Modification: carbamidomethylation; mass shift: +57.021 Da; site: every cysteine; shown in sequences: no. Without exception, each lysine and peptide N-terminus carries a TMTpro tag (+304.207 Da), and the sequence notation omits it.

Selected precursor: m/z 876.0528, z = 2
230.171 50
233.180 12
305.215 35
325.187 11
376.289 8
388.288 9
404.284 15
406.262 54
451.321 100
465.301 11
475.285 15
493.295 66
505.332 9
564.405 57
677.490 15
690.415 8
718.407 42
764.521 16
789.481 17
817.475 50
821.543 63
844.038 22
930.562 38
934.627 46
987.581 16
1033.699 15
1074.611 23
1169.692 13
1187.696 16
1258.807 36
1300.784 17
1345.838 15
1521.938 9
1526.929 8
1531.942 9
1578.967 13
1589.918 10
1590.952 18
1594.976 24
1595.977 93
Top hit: TSPQVLGSILK - 99%
Mass error: +3.5 ppm | Source protein: FMR1-interacting protein NUFIP2 (NUFIP2, Q7Z417) | Taxon: Homo sapiens | Measured neutral mass: 1750.091 Da | Order not fixed by the main ion series: P3-Q4
Peak annotations: [(451.32, "y1 +K"), (564.41, "y2 +L"), (677.49, "y3 +I"), (764.52, "y4 +S"), (821.54, "y5 +G"), (934.63, "y6 +L"), (1033.70, "y7 +V"), (1258.81, "y9 +PQ"), (1345.84, "y10 +S"), (406.26, "b1 +T"), (493.30, "b2 +S"), (718.41, "b4 +PQ"), (817.48, "b5 +V"), (930.56, "b6 +L"), (987.58, "b7 +G"), (1074.61, "b8 +S"), (1187.70, "b9 +I"), (1300.78, "b10 +L"), (475.29, "b2-H2O"), (1169.69, "b9-H2O"), (465.30, "a2"), (690.42, "a4"), (789.48, "a5"), (325.19, "PQV internal"), (305.22, "intact tag")]

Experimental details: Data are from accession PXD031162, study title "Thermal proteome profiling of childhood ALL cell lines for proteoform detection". This sample is of Homo sapiens origin. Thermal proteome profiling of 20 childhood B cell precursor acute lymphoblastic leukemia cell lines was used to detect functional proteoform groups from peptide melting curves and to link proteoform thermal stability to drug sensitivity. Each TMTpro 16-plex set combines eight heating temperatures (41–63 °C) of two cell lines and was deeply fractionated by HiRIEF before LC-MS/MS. Conditions of this sample: material: cells; health: childhood B cell precursor acute lymphoblastic leukemia; extract: soluble protein after heat treatment; fraction: 57. The digesting enzyme was trypsin. The instrument in this experiment was Q Exactive HF; ions were fragmented by HCD.